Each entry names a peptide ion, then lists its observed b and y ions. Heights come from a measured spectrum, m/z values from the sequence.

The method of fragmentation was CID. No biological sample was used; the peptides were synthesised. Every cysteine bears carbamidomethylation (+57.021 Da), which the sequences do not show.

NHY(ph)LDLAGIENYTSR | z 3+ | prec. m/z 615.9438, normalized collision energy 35
262.151	130	y2
304.615	10	b4^2+
363.199	280	y3
385.177	100	y6^2+
418.671	50	b6^2+
441.719	110	y7^2+
454.189	290	b7^2+
470.230	360	y8^2+
482.700	200	b8^2+
495.139	20	b3
505.749	170	y9^2+
526.262	230	y4
539.242	999	b9^2+
562.291	60	y10^2+
603.763	759	b10^2+
608.223	30	b4
640.305	509	y5
660.785	120	b11^2+
723.250	40	b5
742.316	420	b12^2+
769.348	799	y6
792.840	320	b13^2+
836.334	200	b6
866.391	30	y14^2+
882.432	50	y7
907.371	290	b7
939.453	180	y8
964.392	450	b8
1010.490	20	y9
1077.476	70	b9
1206.519	10	b10

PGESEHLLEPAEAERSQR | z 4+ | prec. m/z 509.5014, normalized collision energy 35
273.659	30	y4^2+
284.124	20	b3
319.132	260	b6^2+
348.512	80	y9^3+
373.699	130	y6^2+
375.674	140	b7^2+
390.210	10	y3
432.217	70	b8^2+
438.220	20	y7^2+
466.916	30	y12^3+
473.739	50	y8^2+
496.738	120	b9^2+
500.199	50	b5
512.602	20	y13^3+
522.265	470	y9^2+
545.264	10	b10^2+
546.311	20	y4
555.617	10	y14^3+
578.276	100	b16^3+
580.783	20	b11^2+
584.627	110	y15^3+
586.786	280	y10^2+
627.641	50	y16^3+
637.258	260	b6
643.328	999	y11^2+
645.304	60	b12^2+
646.649	929	y17^3+
699.870	300	y12^2+
750.342	50	b7
768.400	20	y13^2+
863.426	10	b8
992.468	20	b9

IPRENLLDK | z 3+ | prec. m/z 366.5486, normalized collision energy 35
147.113	20	y1
305.669	10	b5^2+
375.224	30	y3
444.251	60	y7^2+
476.267	40	b8^2+
492.777	999	y8^2+
610.331	10	b5

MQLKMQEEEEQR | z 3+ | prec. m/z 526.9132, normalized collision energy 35
260.106	160	b2
303.178	80	y2
373.190	50	b3
432.220	60	y3
445.217	30	b7^2+
501.285	30	b4
509.738	90	b8^2+
539.727	10	y8^2+
561.263	100	y4
574.260	30	b9^2+
603.775	120	y9^2+
632.326	10	b5
638.781	30	b10^2+
660.317	999	y10^2+
690.305	70	y5
724.346	270	y11^2+
760.384	20	b6
819.348	50	y6
889.427	20	b7
1078.447	20	y8

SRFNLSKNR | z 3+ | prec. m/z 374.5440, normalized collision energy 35
175.119	160	y1
209.132	60	y3^2+
244.140	130	b2
252.648	300	y4^2+
289.162	509	y2
309.190	110	y5^2+
309.672	110	b5^2+
353.188	170	b6^2+
366.212	60	y6^2+
391.209	50	b3
417.257	789	y3
439.746	200	y7^2+
474.257	160	b8^2+
504.289	899	y4
505.252	999	b4
517.796	20	y8^2+
617.373	40	y5
618.336	290	b5
705.368	120	b6

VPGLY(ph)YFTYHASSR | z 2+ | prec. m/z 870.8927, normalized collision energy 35
349.183	30	y3
367.234	10	b4
420.220	50	y4
557.279	140	y5
610.264	50	b5
687.779	50	y10^2+
696.805	10	b11^2+
720.342	110	y6
740.321	10	b12^2+
744.321	50	y11^2+
773.327	809	b6
783.837	10	b13^2+
821.390	999	y7
920.395	40	b7
968.458	90	y8
1021.443	10	b8
1131.522	110	y9
1184.506	20	b9
1321.565	30	b10
1374.551	70	y10
1392.602	30	b11
1544.657	40	y12

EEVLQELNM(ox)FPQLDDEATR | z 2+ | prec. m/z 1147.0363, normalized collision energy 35
347.204	20	y3
476.246	30	y4
591.273	90	y5
599.304	20	b5
706.300	200	y6
728.346	30	b6
819.384	100	y7
841.430	60	b7
911.917	60	y15^2+
947.443	50	y8
955.473	40	b8
968.459	160	y16^2+
1017.994	30	y17^2+
1044.496	999	y9
1102.509	150	b9
1191.564	400	y10
1249.577	320	b10
1338.599	160	y11
1346.630	10	b11
1452.642	310	y12
1474.688	30	b12
1565.726	110	y13
1587.772	70	b13
1694.769	120	y14
1702.799	30	b14
1817.826	20	b15
1822.828	10	y15
1946.869	20	b16

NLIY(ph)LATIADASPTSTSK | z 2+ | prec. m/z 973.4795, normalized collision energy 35
341.218	10	b3
584.248	50	b4
620.325	140	y6
697.332	60	b5
707.357	240	y7
768.369	90	b6
778.394	120	y8
803.374	20	y15^2+
859.916	50	y16^2+
869.417	90	b7
893.421	340	y9
916.458	30	y17^2+
964.458	999	y10
982.501	40	b8
1053.538	90	b9
1077.542	110	y11
1168.565	40	b10
1178.590	130	y12
1239.602	130	b11
1249.627	70	y13
1326.634	50	b12
1362.711	50	y14
1605.741	50	y15

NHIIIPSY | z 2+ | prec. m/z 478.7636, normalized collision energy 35
182.081	90	y1
252.109	30	b2
269.113	50	y2
344.711	20	b6^2+
365.193	110	b3
366.166	879	y3
388.227	30	b7^2+
421.742	10	y7^2+
591.361	999	b5
592.334	290	y5
688.414	30	b6
775.446	160	b7

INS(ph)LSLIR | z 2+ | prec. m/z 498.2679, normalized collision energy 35
175.119	290	y1
228.134	410	b2
288.203	350	y2
395.133	160	b3
401.287	420	y3
441.726	400	y7^2+
488.319	999	y4
595.249	40	b5
601.403	350	y5
708.333	20	b6
768.402	609	y6
821.417	40	b7
882.444	270	y7

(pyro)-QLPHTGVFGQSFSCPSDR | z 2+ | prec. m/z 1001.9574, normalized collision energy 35
290.146	20	y2
377.178	20	y3
459.235	200	b4
474.231	350	y4
542.230	50	y9^2+
560.283	230	b5
617.304	230	b6
634.261	170	y5
716.373	519	b7
721.293	260	y6
722.320	110	y13^2+
772.844	10	y14^2+
813.872	10	b15^2+
841.373	80	y15^2+
857.388	20	b16^2+
863.441	290	b8
868.362	190	y7
889.899	999	y16^2+
920.462	110	b9
946.441	30	y17^2+
955.394	450	y8
1048.521	240	b10
1083.452	110	y9
1135.553	70	b11
1140.474	629	y10
1282.621	70	b12
1287.542	839	y11
1369.654	80	b13
1386.611	130	y12
1443.632	500	y13
1529.684	120	b14
1544.680	330	y14
1681.739	30	y15
1828.796	110	b17

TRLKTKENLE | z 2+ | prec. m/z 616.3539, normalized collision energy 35
258.156	40	b2
261.145	30	y2
364.742	20	b6^2+
371.240	20	b3
429.264	20	b7^2+
486.285	120	b8^2+
487.779	10	y8^2+
499.335	70	b4
504.230	30	y4
542.827	999	b9^2+
600.383	30	b5
632.325	20	y5
728.478	90	b6
733.373	40	y6
857.520	60	b7
971.563	20	b8
974.552	30	y8

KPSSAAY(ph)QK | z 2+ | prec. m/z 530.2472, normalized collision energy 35
200.613	40	b4^2+
226.155	579	b2
271.650	20	b6^2+
275.171	60	y2
295.123	180	y4^2+
313.187	80	b3
330.641	70	y5^2+
374.157	20	y6^2+
393.165	110	b7^2+
400.219	40	b4
417.673	120	y7^2+
457.194	80	b8^2+
466.200	310	y8^2+
471.256	300	b5
518.201	999	y3
542.293	60	b6
589.238	100	y4
660.275	270	y5
747.307	480	y6
785.323	90	b7
834.339	939	y7
913.382	100	b8
931.392	320	y8

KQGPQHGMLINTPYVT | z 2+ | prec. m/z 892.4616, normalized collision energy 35
382.197	10	y3
479.250	120	y4
489.253	10	b9^2+
539.294	10	b5
545.795	20	b10^2+
580.298	60	y5
602.816	20	b11^2+
623.318	10	y11^2+
653.340	60	b12^2+
676.353	90	b6
687.348	30	y12^2+
694.341	40	y6
701.867	20	b13^2+
733.374	50	b7
735.874	30	y13^2+
764.385	30	y14^2+
783.398	330	b14^2+
807.425	90	y7
828.414	160	y15^2+
832.932	999	b15^2+
864.414	210	b8
920.509	110	y8
977.499	70	b9
1051.549	20	y9
1090.583	200	b10
1108.571	50	y10
1204.625	80	b11
1245.630	30	y11
1305.673	200	b12
1527.762	20	y14